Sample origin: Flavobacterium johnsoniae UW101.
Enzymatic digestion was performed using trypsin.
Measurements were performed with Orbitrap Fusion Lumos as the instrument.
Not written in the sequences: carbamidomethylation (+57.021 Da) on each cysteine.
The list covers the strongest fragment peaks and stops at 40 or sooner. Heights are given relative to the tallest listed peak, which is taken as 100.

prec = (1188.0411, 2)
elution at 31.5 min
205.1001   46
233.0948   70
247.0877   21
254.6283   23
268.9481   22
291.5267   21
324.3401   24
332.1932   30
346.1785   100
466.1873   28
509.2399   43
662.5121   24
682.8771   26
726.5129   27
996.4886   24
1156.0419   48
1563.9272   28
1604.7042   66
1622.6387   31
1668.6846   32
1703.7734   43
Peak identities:
332.1932: y3 +GQK
1668.6846: y16
233.0948: b2 +TM
346.1785: b3 +L
509.2399: b4 +Y
1604.7042: y16-CH4SO
1703.7734: y17-CH4SO
205.1001: a2
1156.0419: precursor-CH4SO++
Assignment: TMLYVVASDEM(ox)EGRETGSAGQK
Conf.: toss-up, 60%
Other candidates: nothing close